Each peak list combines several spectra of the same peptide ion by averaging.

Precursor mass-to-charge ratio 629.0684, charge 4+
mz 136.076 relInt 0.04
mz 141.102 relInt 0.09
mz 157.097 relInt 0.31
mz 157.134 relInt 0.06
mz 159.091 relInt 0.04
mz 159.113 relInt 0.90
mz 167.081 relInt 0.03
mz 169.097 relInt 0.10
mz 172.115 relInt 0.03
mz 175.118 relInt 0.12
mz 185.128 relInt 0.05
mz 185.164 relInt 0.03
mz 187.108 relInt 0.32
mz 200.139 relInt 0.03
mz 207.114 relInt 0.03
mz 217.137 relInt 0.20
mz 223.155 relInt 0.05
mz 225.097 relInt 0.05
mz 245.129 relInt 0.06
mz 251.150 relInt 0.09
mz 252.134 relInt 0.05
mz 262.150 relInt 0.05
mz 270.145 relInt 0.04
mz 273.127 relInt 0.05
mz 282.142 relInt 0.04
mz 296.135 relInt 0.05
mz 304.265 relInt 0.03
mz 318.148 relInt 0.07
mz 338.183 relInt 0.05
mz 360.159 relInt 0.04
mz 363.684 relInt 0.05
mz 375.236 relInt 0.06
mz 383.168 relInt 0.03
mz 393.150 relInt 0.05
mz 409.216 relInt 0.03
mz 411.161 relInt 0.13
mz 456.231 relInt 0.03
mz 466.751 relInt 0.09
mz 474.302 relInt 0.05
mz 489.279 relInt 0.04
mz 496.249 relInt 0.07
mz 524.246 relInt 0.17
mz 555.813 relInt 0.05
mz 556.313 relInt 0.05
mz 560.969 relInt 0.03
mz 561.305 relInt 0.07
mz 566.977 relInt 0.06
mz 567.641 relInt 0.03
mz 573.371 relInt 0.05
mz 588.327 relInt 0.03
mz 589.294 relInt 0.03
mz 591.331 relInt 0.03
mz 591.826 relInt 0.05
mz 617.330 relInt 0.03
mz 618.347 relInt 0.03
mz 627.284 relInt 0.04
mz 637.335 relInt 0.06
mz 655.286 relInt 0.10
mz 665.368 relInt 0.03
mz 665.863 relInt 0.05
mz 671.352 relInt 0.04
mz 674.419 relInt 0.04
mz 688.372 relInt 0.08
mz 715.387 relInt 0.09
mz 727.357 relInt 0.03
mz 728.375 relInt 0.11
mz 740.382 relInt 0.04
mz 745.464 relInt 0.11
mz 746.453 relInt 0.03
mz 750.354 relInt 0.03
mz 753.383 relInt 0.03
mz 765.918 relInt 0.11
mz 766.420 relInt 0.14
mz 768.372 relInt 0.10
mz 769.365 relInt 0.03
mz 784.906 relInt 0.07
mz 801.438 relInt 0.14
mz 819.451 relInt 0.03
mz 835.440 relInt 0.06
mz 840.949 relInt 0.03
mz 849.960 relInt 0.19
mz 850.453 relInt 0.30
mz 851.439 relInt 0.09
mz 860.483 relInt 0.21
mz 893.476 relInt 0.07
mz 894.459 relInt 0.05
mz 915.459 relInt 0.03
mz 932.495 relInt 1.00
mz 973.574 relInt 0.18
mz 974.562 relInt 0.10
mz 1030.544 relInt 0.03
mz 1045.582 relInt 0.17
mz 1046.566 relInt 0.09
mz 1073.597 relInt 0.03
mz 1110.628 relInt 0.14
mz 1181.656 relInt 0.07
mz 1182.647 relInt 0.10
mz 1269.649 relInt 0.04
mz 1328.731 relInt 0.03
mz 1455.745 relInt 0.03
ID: ADDLTDPSPATTFAHLDATVVLSR
Posterior probability: 99%
Chemical formula: C109H173N29O39; From protein: ATP synthase subunit beta (atpD, P0ABB4); Residues: 301-324; Organism: Escherichia coli; Order not fixed by the main ion series: A1-P7
Fragment annotation: 175.12 = y1+; 245.13 = y2-NH3+; 252.13 = PAT-H2O internal; 262.15 = y2+; 270.15 = PAT internal; 282.14 = PSP internal; 375.24 = y3+; 474.30 = y4+; 555.81 = y10++; 556.31 = y10++ iso1; 566.98 = y16+++; 573.37 = y5+; 589.29 = PATTFA internal; 591.33 = y11++; 674.42 = y6+; 715.39 = y13++; 745.46 = y7+; 765.92 = y14++; 766.42 = y14++ iso1; 801.44 = y15++; 840.95 = y16-H2O++; 849.96 = y16++; 850.45 = y16++ iso1; 860.48 = y8+; 893.48 = y17++; 973.57 = y9+; 974.56 = y9+ iso1; 1110.63 = y10+; 1181.66 = y11+; 1182.65 = y11+ iso1; 1328.73 = y12+

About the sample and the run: The sample was taken from Escherichia coli. Dissociation method: HCD.